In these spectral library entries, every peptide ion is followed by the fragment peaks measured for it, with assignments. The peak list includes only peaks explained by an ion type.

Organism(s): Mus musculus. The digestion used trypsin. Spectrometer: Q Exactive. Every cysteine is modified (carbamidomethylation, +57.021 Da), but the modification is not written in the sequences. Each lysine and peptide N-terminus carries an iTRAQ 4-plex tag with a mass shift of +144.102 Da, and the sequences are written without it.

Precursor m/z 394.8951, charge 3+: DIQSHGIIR
110.072=100 <immonium H>;145.108=12 <whole tag>;
158.093=17 <y1-NH3>;175.119=69 <y1>;
195.088=7 <internal HG>;260.137=64 <b1>;
271.177=25 <y2-NH3>;288.203=12 <y2>;
298.188=12 <y5++>;345.226=13 <a2>;
363.189=6 <b5++>;373.221=30 <b2>;
391.700=7 <b6++>;401.287=10 <y3>;
458.309=89 <y4>;473.285=10 <a3>;
501.280=26 <b3>;570.302=12 <b4-H2O>;
588.312=8 <b4>;595.368=14 <y5>;
682.401=9 <y6>
Match probability: 0.99

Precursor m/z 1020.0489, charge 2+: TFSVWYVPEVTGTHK
120.081=8 <immonium F>;136.075=14 <immonium Y>;
145.108=26 <whole tag>;159.092=8 <immonium W>;
218.161=19 <a1>;227.102=13 <internal PE>;
246.157=28 <b1>;291.215=68 <y1>;
326.171=14 <internal VPE>;393.224=23 <b2>;
410.260=10 <y2-H2O>;428.274=75 <y2>;
452.263=15 <a3>;462.247=100 <b3-H2O>;
480.258=62 <b3>;529.321=15 <y3>;
551.334=21 <a4>;561.315=78 <b4-H2O>;
579.326=46 <b4>;586.344=30 <y4>;
687.390=33 <y5>;737.415=9 <a5>;
765.407=20 <b5>;786.460=11 <y6>;
928.472=16 <b6>;994.547=12 <y8-H2O>;
1012.553=60 <y8>;1111.619=9 <y9>
Match probability: 0.99